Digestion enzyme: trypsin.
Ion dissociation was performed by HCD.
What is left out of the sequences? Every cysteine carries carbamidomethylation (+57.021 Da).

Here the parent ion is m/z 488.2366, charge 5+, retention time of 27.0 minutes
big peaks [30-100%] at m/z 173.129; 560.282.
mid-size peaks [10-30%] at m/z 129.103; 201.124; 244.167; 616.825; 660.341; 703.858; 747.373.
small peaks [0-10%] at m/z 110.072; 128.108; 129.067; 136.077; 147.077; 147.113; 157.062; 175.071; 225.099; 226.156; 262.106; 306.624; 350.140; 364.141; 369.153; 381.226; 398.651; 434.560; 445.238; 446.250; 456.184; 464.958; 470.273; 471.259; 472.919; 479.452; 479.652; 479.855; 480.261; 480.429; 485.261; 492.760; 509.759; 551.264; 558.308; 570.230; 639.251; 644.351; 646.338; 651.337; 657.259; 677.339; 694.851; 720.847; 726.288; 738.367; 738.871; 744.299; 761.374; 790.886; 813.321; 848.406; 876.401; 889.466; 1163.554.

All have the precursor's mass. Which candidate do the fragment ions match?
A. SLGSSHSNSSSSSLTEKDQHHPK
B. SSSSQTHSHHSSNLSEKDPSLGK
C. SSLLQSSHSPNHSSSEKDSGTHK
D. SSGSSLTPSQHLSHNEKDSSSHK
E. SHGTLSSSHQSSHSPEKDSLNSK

Choose A, SLGSSHSNSSSSSLTEKDQHHPK.

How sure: very strong
Fragment matches: 147.113 is y1, 244.167 is y2, 381.226 is y3, 646.338 is y5, 761.374 is y6, 889.466 is y7, 445.238 is y7²⁺, 509.759 is y8²⁺, 560.282 is y9²⁺, 616.825 is y10²⁺, 660.341 is y11²⁺, 703.858 is y12²⁺, 747.373 is y13²⁺, 790.886 is y14²⁺, 201.124 is b2, 129.103 is y1-H2O, 226.156 is y2-H2O, 651.337 is y11-H2O²⁺, 694.851 is y12-H2O²⁺, 738.367 is y13-H2O²⁺, 551.264 is b6-H2O, 173.129 is a2, 147.077 is internal SS-CO, 157.062 is internal SS-H2O, 175.071 is internal SS, 225.099 is internal SH, 262.106 is internal SSS, 369.153 is internal GSSH, 110.072 is imm H, 738.871 is y13-H2O²⁺ isotope